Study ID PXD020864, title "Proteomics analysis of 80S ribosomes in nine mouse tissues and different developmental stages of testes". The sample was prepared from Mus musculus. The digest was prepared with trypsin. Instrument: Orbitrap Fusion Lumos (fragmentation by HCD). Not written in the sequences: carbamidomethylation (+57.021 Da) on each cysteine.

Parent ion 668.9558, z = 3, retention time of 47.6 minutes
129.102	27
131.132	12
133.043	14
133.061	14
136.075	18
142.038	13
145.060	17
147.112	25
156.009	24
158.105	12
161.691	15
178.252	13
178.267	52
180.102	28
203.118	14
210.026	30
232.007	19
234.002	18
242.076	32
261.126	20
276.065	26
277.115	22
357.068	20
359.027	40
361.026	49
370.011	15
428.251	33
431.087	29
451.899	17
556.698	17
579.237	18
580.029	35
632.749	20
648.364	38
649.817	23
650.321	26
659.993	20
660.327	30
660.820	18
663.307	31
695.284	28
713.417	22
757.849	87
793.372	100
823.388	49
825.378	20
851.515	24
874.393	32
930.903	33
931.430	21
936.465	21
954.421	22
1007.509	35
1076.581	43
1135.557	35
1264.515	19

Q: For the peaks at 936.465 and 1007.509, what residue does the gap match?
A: Taking the difference yields 71.044, in agreement with alanine (A), residue mass 71.037.

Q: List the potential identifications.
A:
- GSDCASEYQALKECMQK (very high)

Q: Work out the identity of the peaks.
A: 147.11 y1, 695.28 y5, 823.39 y6, 936.47 y7, 1007.51 y8, 1135.56 y9, 649.82 y10++, 757.85 y12++, 793.37 y13++, 930.90 y15++, 145.06 b2, 129.10 y1-H2O, 242.08 b3-H2O, 133.04 immonium C(cam), 136.08 immonium Y, 650.32 y10++ isotope

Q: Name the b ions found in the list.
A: b2.